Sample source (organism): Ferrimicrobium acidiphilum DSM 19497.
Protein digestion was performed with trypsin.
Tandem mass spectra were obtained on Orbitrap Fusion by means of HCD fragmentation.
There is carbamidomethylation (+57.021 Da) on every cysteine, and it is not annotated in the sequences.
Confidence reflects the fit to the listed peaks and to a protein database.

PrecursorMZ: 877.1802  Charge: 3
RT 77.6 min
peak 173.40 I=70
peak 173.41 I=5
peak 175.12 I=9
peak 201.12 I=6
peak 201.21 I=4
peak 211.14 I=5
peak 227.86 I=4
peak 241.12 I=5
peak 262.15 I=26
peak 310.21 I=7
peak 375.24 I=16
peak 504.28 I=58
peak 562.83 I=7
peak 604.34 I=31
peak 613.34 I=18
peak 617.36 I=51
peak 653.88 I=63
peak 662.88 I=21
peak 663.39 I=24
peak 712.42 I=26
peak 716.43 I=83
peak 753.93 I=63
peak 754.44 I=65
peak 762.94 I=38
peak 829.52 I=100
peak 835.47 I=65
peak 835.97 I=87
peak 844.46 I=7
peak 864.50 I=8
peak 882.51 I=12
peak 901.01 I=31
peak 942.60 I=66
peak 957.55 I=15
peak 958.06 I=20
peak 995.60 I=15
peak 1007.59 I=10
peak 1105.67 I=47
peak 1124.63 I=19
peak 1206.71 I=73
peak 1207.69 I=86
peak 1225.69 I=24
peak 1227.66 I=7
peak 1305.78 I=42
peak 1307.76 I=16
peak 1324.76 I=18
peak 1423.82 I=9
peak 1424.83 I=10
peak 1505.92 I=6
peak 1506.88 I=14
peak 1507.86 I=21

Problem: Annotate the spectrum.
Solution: 175.12: y1, 262.15: y2, 375.24: y3, 504.28: y4, 617.36: y5, 716.43: y6, 829.52: y7, 942.60: y8, 1105.67: y9, 1206.71: y10, 1305.78: y11, 211.14: b2, 310.21: b3, 882.51: b8, 995.60: b9, 1124.63: b10, 1225.69: b11, 1324.76: b12, 1423.82: b13, 864.50: b8-H2O, 1507.86: b14-NH3, 201.12: internal SI, 1424.83: b13 isotope

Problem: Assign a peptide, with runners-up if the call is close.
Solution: IPVPIFQSIETVVTYLIVLELSR
Match confidence: very strong

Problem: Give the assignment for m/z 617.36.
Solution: The peak at m/z 617.36 belongs to y5, i.e. the last 5 residues (LELSR), charge 1+.

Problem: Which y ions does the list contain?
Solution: y1, y2, y3, y4, y5, y6, y7, y8, y9, y10 and y11.